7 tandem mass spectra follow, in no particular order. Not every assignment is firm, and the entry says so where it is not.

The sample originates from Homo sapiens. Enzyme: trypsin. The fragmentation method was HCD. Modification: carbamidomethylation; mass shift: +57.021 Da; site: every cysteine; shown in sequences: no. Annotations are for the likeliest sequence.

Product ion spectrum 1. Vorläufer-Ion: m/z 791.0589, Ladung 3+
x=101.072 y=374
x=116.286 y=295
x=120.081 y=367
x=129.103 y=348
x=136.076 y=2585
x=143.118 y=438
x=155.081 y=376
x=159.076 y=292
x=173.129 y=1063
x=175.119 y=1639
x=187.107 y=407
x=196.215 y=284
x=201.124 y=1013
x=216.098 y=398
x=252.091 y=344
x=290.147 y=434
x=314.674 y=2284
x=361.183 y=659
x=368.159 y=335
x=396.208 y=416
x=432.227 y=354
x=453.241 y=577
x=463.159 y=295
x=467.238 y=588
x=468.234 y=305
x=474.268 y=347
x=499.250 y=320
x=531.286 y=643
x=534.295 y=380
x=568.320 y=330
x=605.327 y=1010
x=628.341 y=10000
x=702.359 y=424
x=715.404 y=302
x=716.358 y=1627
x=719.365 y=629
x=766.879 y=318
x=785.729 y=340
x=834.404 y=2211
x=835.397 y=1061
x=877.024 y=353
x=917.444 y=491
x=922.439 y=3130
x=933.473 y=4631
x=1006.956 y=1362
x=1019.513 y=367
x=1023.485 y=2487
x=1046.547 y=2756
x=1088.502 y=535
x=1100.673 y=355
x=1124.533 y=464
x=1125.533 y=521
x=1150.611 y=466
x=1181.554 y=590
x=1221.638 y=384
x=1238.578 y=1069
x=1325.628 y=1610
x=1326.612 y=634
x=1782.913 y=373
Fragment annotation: y1 (175.119), y2 (290.147), y3 (361.183), y4 (474.268), y5 (531.286), y6 (628.341), y6²⁺ (314.674), y7²⁺ (396.208), y8 (922.439), y9 (1023.485), b14-H2O²⁺ (716.358), a1 (143.118), int(PG) (155.081), int(TV-CO) (173.129), int(TV) (201.124), int(NT) (216.098), imm(Y) (136.076)
Best match: (+42.01)-KDLYANTVLSGGSTMYPGIADR
Probability: 0.90
Competing matches: -
Modifications: acetylation on the N-terminus
Calculated mass: 2370.1526 Da
Bonds covered: 9 of 21
Protein match: Beta-actin-like protein 2 (ACTBL2, Q562R1)

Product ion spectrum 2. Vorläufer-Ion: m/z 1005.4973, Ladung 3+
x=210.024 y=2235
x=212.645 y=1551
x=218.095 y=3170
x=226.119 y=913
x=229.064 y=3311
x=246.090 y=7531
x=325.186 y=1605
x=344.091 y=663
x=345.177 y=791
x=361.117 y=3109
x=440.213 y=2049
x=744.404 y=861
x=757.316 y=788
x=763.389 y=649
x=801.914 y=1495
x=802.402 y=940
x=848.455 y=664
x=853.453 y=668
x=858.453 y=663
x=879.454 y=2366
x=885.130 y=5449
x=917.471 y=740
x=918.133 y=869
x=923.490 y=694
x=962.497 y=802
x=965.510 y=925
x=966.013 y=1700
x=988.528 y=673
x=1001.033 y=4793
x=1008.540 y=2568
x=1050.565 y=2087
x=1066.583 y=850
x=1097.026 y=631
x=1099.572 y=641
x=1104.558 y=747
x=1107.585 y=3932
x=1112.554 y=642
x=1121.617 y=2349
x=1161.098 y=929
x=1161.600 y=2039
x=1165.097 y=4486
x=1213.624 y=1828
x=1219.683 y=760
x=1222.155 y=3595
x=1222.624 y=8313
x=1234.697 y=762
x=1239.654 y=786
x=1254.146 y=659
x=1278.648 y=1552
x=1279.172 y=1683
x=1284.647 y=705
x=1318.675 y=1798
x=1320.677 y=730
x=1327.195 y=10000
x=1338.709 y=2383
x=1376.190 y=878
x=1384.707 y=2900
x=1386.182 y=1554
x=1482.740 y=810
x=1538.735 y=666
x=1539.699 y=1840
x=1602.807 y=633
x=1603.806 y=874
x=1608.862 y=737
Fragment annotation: y13 (1602.807), y13²⁺ (801.914), y14²⁺ (858.453), y16²⁺ (965.510), y17²⁺ (1001.033), y18²⁺ (1050.565), y19²⁺ (1107.585), y20²⁺ (1165.097), y22²⁺ (1278.648), y23²⁺ (1327.195), y23³⁺ (885.130), y24²⁺ (1384.707), b2 (246.090), b3 (361.117), y11-NH3 (1320.677), y21-NH3²⁺ (1213.624), y23-NH3²⁺ (1318.675), y24-NH3²⁺ (1376.190), b2-NH3 (229.064), b3-NH3 (344.091), a2 (218.095), int(PLN) (325.186), int(DPLN) (440.213), y16²⁺ M+1 (966.013), y13 M+1 (1603.806)
Best match: NMDPLNDNVATLLHQSSDRFVAELWK picked at isotope +1
Probability: 0.90
Competing matches: -
Modifications: none
Calculated mass: 3012.4764 Da
Bonds covered: 10 of 25
Protein match: Myosin-10 (MYH10, P35580)

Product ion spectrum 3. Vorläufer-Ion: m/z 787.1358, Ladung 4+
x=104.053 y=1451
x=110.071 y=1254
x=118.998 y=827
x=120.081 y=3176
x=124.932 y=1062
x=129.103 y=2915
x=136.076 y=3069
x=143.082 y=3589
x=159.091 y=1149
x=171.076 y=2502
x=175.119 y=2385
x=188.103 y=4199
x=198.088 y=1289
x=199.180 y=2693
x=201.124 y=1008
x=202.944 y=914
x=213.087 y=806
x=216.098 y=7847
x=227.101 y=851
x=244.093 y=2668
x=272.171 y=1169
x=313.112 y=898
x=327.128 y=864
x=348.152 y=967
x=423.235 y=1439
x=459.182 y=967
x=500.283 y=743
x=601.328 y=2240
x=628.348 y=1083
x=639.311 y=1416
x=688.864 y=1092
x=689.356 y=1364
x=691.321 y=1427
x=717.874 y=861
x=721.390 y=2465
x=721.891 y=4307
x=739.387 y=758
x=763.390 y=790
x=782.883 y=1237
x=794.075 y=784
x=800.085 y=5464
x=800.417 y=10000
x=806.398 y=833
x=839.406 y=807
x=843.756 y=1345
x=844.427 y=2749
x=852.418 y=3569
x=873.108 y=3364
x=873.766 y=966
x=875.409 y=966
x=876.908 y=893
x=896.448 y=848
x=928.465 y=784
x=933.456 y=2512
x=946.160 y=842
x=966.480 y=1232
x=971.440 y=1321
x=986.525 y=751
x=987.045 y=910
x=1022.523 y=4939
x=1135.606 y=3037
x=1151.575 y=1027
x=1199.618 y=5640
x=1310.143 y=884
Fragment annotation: y1 (175.119), y3 (423.235), y5 (639.311), y7 (852.418), y9 (1022.523), y10 (1135.606), y22²⁺ (1199.618), y22³⁺ (800.085), y23³⁺ (843.756), y25³⁺ (896.448), b2 (216.098), b4 (459.182), b2-H2O (198.088), b3-H2O (313.112), a2 (188.103), p-NH3⁴⁺ (782.883), int(AA) (143.082), int(VT) (201.124), int(PD) (213.087), int(DQ) (244.093), imm(M) (104.053), imm(H) (110.071), imm(F) (120.081), y22³⁺ M+1 (800.417)
Best match: NTDQASMPDN(+0.98)TAAQKVSHLLGINVTDFTR
Probability: 0.60
Competing matches: NTDQASMPDNTAAQ(+0.98)KVSHLLGINVTDFTR, probability 0.30
The fragments leave the site open.
Protein match: Myosin-9 (MYH9, P35579)

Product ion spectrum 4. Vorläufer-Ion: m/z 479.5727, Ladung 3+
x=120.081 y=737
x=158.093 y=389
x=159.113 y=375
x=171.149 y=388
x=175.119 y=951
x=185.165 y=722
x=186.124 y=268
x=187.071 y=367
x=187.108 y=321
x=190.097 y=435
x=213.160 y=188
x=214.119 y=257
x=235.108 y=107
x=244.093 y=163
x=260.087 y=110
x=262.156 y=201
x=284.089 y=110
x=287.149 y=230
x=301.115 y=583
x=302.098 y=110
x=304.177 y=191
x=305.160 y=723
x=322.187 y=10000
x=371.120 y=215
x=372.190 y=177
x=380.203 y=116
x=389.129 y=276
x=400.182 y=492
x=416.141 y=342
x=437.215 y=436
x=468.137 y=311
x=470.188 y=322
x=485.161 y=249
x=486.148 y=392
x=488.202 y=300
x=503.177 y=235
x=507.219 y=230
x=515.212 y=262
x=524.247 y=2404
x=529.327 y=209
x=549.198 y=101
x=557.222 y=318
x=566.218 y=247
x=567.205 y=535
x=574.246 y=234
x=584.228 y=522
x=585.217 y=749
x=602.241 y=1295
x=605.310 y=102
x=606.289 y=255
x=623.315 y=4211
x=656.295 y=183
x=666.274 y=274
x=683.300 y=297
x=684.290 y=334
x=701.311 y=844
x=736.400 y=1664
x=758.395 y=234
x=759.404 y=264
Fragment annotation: y1 (175.119), y2 (322.187), y3 (437.215), y4 (524.247), y5 (623.315), y6 (736.400), b2 (187.108), b5 (488.202), b6 (602.241), b7 (701.311), y1-NH3 (158.093), y2-H2O (304.177), y2-NH3 (305.160), y4-NH3 (507.219), y5-H2O (605.310), y5-NH3 (606.289), b5-H2O (470.188), b6-H2O (584.228), b6-NH3 (585.217), b7-H2O (683.300), b7-NH3 (684.290), a2 (159.113), a6 (574.246), int(VL-CO) (185.165), int(NV-CO) (186.124), int(GE) (187.071), int(VL) (213.160), int(NV) (214.119), int(EN) (244.093), int(SDG) (260.087), int(DGE-H2O) (284.089), int(GEN) (301.115), int(DGE) (302.098), int(SDGE) (389.129), int(GENV) (400.182), int(DGEN) (416.141), imm(F) (120.081)
Best match: VSDGENVLVSDFR
Probability: 0.99
Competing matches: -
Modifications: none
Calculated mass: 1435.6943 Da
Bonds covered: 9 of 12
Protein match: 1-acylglycerol-3-phosphate O-acyltransferase PNPLA3 (PNPLA3, Q9NST1)

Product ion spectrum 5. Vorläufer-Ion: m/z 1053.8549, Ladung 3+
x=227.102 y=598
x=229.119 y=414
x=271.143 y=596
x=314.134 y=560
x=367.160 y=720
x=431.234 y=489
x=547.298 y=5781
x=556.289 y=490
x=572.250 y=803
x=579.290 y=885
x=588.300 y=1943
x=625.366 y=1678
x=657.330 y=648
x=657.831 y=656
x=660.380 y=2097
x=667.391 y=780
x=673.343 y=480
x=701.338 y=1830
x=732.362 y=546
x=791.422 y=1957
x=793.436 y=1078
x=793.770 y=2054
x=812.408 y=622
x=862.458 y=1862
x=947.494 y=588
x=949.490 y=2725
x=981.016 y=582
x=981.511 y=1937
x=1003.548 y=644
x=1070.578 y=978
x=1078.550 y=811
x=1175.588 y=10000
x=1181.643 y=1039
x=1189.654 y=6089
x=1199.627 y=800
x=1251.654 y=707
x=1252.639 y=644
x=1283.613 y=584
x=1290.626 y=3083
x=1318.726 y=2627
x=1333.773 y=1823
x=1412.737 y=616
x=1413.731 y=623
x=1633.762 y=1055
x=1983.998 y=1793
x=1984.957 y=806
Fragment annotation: y5 (547.298), y6 (660.380), y7 (791.422), y8 (862.458), y9 (949.490), y10 (1078.550), y11 (1175.588), y11²⁺ (588.300), y12 (1290.626), y15 (1633.762), b6 (701.338), b9 (1070.578), b10 (1199.627), b11²⁺ (657.330), b12 (1412.737), b17 (1983.998), y11-H2O²⁺ (579.290), b7-NH3 (812.408), a6 (673.343), int(PE) (227.102), int(LD) (229.119), int(PES) (314.134), b11²⁺ M+1 (657.831), b12 M+1 (1413.731)
Best match: LSEEELKQLENVLDDLDPESAMLPAGFR picked at isotope +1
Probability: 0.85
Competing matches: LSEEELKQLEN(+0.98)VLDDLDPESAMLPAGFR, probability 0.05
A deamidated peptide is hard to tell from a heavier isotope of the unmodified one.
Modifications: none
Calculated mass: 3157.5489 Da
Bonds covered: 14 of 27
Protein match: Tropomodulin-2 (TMOD2, Q9NZR1)

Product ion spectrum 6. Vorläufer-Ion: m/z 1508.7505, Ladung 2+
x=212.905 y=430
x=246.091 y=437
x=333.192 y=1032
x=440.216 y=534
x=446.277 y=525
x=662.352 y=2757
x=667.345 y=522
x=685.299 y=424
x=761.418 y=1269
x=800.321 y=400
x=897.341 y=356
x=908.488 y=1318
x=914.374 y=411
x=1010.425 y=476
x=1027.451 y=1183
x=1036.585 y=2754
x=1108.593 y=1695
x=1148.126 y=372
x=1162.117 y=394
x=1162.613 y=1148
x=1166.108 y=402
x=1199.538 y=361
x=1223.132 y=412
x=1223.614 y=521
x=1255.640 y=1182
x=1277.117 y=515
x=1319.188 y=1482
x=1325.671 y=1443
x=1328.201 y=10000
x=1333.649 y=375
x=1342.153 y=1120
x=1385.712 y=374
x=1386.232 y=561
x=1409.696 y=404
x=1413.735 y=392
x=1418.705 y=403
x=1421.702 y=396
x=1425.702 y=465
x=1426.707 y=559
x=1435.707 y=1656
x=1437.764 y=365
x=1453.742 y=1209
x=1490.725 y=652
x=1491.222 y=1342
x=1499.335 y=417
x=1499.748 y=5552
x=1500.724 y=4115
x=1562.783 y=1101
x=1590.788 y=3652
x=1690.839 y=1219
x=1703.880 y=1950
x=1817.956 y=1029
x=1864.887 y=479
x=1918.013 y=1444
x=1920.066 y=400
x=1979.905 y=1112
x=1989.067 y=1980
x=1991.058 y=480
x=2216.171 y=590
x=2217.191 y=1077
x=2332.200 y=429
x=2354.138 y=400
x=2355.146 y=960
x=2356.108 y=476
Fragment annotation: y2 (333.192), y3 (446.277), y5 (662.352), y6 (761.418), y7 (908.488), y8 (1036.585), y11 (1325.671), y12 (1453.742), y13 (1590.788), y14 (1703.880), y16 (1918.013), y17 (1989.067), y19 (2216.171), y19²⁺ (1108.593), y20²⁺ (1166.108), y21²⁺ (1223.132), y23²⁺ (1328.201), y24²⁺ (1385.712), b2 (246.091), b6 (685.299), b7 (800.321), b8 (914.374), b9 (1027.451), b11 (1199.538), b13 (1425.702), b14 (1562.783), b15 (1690.839), b17 (1864.887), b18 (1979.905), b21 (2354.138), b24²⁺ (1342.153), y12-H2O (1435.707), y23-H2O²⁺ (1319.188), b8-NH3 (897.341), b9-NH3 (1010.425), b23-NH3²⁺ (1277.117), b24-NH3²⁺ (1333.649), b25-NH3²⁺ (1426.707), p-NH3²⁺ (1499.748), int(DPLN) (440.216), int(PLNDNI) (667.345), y19 M+1 (2217.191), b21 M+1 (2355.146)
Best match: NMDPLNDNIATLLHQSSDKFVSELWK picked at isotope +1
Probability: 0.90
Competing matches: -
Modifications: none
Calculated mass: 3014.4808 Da
Bonds covered: 20 of 25
Protein match: Myosin-9 (MYH9, P35579)

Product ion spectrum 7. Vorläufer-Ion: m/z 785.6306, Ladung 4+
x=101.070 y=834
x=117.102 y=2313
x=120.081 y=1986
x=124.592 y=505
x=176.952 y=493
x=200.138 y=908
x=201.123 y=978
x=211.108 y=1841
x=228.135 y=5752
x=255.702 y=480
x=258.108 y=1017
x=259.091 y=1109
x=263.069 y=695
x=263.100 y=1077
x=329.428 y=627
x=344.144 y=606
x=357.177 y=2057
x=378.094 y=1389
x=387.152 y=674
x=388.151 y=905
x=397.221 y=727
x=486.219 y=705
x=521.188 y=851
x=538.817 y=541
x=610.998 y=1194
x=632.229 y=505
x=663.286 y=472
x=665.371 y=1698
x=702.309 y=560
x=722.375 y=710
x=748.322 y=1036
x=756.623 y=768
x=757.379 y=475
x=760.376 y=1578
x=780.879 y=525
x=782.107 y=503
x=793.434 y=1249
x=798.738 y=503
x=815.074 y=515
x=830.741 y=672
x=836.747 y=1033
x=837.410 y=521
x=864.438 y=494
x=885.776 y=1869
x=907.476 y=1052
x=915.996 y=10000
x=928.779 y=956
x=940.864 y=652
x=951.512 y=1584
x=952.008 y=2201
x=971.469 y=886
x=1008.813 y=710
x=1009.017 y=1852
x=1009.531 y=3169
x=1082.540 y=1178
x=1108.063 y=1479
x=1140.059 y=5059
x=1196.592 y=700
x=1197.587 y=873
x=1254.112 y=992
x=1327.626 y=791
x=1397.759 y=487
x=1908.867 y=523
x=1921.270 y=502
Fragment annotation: y5 (665.371), y6 (793.434), y6²⁺ (397.221), y9²⁺ (538.817), y16²⁺ (915.996), y16³⁺ (610.998), y17²⁺ (951.512), y18²⁺ (1009.017), y19²⁺ (1082.540), y20²⁺ (1140.059), y20³⁺ (760.376), y21²⁺ (1196.592), y22²⁺ (1254.112), y23²⁺ (1327.626), y25³⁺ (971.469), b2 (228.135), b3 (357.177), b4 (486.219), b6 (748.322), y16-NH3²⁺ (907.476), y20-CH4SO²⁺ (1108.063), b2-NH3 (211.108), a2 (200.138), int(QE) (258.108), int(EE) (259.091), int(DM(+15.99)) (263.069), int(FD) (263.100), int(DID) (344.144), int(DM(+15.99)D) (378.094), int(QEE) (387.152), int(EEFD) (521.188), imm(Q) (101.070), imm(F) (120.081), y17²⁺ M+1 (952.008)
Best match: VQEEFDIDM(+15.99)DAPETERAAVAIQSQFRK
Probability: 0.99
Competing matches: -
Modifications: oxidation on M9
Calculated mass: 3138.4928 Da
Bonds covered: 13 of 26
Protein match: Calmodulin regulator protein PCP4 (PCP4, P48539)